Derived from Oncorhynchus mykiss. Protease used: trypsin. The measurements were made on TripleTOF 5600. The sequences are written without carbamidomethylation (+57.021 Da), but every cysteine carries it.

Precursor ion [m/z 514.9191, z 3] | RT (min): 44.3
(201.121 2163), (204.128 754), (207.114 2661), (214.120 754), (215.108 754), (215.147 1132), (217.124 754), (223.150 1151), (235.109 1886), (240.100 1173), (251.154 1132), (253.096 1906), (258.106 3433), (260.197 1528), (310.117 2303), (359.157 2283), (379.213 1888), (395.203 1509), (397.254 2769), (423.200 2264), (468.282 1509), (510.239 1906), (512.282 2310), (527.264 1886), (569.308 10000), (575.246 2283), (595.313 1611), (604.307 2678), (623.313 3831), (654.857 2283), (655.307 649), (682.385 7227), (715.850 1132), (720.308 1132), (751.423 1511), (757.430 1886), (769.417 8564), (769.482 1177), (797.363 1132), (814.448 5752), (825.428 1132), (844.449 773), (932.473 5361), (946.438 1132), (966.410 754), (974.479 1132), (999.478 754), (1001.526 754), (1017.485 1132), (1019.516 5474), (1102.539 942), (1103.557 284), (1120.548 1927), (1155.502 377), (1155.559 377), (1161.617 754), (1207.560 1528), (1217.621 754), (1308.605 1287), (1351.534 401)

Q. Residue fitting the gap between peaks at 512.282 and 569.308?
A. The match is glycine (G): gap 57.026, residue mass 57.021.

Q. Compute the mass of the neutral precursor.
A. Evaluating 3 × (m/z − 1.00728) gives 1541.735 Da.

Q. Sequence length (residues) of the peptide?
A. The peptide is 14 residues long.

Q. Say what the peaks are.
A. 260.197 -> y2+, 397.254 -> y3+, 512.282 -> y4+, 569.308 -> y5+, 682.385 -> y6+, 769.417 -> y7+, 932.473 -> y8+, 1019.516 -> y9+, 1120.548 -> y10+, 604.307 -> y11++, 235.109 -> b2+, 751.423 -> y7-H2O+, 1102.539 -> y10-H2O+, 1103.557 -> y10-NH3+, 207.114 -> a2+, 310.117 -> int. GDH, 423.200 -> int. LGDH

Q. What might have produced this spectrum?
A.
1) FSTSTSYSLGDHLK: 99%

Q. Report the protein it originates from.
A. Alpha-1-antiproteinase-like protein (antiprot1, A0A8C7PFG9), residues 335 to 348.